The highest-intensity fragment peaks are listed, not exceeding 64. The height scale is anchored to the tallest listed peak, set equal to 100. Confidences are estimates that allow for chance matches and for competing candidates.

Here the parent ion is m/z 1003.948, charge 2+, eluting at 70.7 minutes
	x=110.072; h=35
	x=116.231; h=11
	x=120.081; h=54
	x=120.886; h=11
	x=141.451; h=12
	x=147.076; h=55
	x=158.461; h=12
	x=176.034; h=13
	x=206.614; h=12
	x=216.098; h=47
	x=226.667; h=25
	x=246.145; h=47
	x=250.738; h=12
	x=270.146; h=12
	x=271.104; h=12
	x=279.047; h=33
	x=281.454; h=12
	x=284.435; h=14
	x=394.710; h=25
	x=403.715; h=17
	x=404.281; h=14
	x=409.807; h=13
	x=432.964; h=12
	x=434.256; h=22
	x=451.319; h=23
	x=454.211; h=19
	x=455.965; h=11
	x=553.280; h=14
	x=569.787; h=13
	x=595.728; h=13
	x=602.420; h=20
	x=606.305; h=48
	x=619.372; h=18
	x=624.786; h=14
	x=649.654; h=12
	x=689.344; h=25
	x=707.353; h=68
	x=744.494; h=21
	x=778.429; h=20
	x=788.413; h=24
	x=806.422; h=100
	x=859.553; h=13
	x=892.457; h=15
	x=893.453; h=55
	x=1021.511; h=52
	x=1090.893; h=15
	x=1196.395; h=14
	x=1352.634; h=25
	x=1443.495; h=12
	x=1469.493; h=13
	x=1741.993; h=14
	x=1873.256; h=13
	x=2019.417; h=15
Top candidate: (tmtpro)-EGDTVSQFDSIC(mmts)EVQ
Confidence in the match: very high
Also possible: none
Elemental formula: C77[13C]7H132N18[15N]2O32S2; Theoretical neutral mass: 2005.8933 Da; Explained intensity: 54%; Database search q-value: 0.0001; Source protein: Lipoamide acyltransferase component of branched-chain alpha-keto acid dehydrogenase complex, mitochondrial (DBT, P11182); Species: Homo sapiens; Neutral mass: 2005.881 Da; Peptide ends: one end was not made by the enzyme; Stretches of unproven order: G2-D3, F8-E13
Peaks accounted for: y1 (147.076), y2 (246.145), b1 (434.256), b3 (606.305), b4 (707.353), b5 (806.422), b6 (893.453), b7 (1021.511), b4-18 (689.344), b5-18 (788.413), b10-18 (1352.634), a5 (778.429), SQ internal (216.098), C(mmts)E internal (279.047), F immonium (120.081)

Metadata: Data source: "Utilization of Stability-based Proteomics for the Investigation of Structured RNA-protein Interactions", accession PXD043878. Species sampled: Homo sapiens. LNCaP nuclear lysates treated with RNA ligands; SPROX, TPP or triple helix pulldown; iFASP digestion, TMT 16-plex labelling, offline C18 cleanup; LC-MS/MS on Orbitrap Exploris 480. The sample was digested using trypsin. Fragment spectra were generated by HCD and measured on Orbitrap Exploris 480.